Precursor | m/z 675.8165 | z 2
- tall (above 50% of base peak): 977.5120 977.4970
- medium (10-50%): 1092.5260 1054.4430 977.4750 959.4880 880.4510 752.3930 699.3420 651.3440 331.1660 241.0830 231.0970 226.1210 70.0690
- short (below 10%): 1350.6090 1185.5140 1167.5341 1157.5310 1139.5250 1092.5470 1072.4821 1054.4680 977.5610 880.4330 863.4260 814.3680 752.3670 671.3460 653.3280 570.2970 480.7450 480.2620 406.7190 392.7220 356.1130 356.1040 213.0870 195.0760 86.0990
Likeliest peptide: EEDPQTSREIF
Certainty: high, 99%
Error: +6.3 ppm
Intensity explained: 52%
Protein's organism: Homo sapiens
Measured neutral mass: 1349.618 Da
Order taken from the database: S7-F11
Marked peaks:
- y8, 977.5120
- y6, 752.3930
- internal PQTSRE, 699.3420
- b2-H2O, 241.0830
- y5, 651.3440
- y7, 880.4510
- y8-H2O, 959.4880
- y9, 1092.5260
- a2, 231.0970
- b9-H2O, 1054.4430
- internal DP, 213.0870
- b3-H2O, 356.1130
- y7-NH3, 863.4260
- prec, 1350.6090
- y8-NH3^2, 480.7450
- b10-H2O, 1167.5341
- internal PQTSR, 570.2970

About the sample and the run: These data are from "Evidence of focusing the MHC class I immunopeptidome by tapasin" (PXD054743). Organism of origin: Homo sapiens. Was there a digestion step? No, the peptides were measured without protease treatment. These spectra were measured on TripleTOF 5600.